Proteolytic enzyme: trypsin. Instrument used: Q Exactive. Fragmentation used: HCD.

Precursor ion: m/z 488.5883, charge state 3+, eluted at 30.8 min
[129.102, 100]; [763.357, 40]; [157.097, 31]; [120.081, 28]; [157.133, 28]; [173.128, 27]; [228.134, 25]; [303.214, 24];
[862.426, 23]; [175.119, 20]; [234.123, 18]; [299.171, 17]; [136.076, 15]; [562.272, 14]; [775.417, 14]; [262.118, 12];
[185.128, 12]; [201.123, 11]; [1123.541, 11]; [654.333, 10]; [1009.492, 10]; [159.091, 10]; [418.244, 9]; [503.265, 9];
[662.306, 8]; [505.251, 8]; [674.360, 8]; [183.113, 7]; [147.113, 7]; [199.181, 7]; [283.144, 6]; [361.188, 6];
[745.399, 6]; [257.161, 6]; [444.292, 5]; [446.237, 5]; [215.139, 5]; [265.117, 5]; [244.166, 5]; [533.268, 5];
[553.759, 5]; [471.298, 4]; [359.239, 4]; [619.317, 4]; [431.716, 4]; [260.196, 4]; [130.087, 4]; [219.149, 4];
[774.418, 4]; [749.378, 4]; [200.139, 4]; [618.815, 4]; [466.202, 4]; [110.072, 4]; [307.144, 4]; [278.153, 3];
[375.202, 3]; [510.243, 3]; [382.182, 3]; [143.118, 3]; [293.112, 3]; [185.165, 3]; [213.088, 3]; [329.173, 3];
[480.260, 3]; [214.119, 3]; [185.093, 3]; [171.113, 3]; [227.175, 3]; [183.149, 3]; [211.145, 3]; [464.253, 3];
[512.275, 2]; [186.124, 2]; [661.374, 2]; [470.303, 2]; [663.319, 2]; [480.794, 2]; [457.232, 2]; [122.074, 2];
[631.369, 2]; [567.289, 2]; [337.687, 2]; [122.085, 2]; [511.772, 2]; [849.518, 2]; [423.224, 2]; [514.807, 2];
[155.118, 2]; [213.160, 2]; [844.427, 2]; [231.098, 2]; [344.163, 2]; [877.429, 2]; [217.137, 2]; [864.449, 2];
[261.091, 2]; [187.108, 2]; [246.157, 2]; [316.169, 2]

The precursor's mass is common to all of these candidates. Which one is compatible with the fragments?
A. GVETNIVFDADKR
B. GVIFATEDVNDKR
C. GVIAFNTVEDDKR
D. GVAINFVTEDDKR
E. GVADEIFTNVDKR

Option D.

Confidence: confident, 99%
Ion assignments:
- a2, 129.102
- y6, 763.357
- b2, 157.097
- immonium F, 120.081
- int AI-28, 157.133
- int VT-28, 173.128
- b3, 228.134
- y2, 303.214
- y7, 862.426
- y1, 175.119
- int NF-28, 234.123
- int AIN, 299.171
- y9^2+, 562.272
- int NF, 262.118
- int AI, 185.128
- int VT, 201.123
- y9, 1123.541
- y11^2+, 654.333
- y8, 1009.492
- y3, 418.244
- y5, 662.306
- y8^2+, 505.251
- int VT-18, 183.113
- int NFV, 361.188
- int AINF, 446.237
- y4, 533.268
- y9-17^2+, 553.759
- y10^2+ iso1, 619.317
- y7^2+, 431.716
- a3, 200.139
- y10^2+, 618.815
- int INF, 375.202
- y6^2+, 382.182
- int VA-28, 143.118
- int TE-18, 213.088
- int VA, 171.113
- int TE, 231.098